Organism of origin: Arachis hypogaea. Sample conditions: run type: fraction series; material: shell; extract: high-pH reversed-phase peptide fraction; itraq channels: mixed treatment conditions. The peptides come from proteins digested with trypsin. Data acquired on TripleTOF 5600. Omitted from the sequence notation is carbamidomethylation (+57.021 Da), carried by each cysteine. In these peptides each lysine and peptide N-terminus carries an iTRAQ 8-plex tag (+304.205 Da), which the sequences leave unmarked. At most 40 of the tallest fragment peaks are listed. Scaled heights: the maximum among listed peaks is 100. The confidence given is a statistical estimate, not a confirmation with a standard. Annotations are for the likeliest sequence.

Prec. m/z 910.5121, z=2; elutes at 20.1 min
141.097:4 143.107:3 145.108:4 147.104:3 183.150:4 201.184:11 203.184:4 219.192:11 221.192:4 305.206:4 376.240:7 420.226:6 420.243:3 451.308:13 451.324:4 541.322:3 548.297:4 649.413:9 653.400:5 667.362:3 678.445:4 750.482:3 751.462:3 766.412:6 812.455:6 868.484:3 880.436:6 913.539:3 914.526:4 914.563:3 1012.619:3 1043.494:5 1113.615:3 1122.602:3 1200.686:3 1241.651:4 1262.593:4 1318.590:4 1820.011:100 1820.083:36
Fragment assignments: 451.324: y_1 +K, 678.445: y_3 +VQ, 420.243: b_1 +D, 548.297: b_2 +Q, 766.412: b_4 +FA, 880.436: b_5 +N, 1043.494: b_6 +Y, 1241.651: b_8 +VV, 667.362: a_3, 1820.011: p
Best match: DQFANYVVQK
Confidence: highly likely
Chemical formula: C69[13C]14H130N20[15N]2O23
Theoretical neutral mass: 1819.0090 Da
Mass error: +0.4 ppm
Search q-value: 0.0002
Measured neutral mass: 1819.010 Da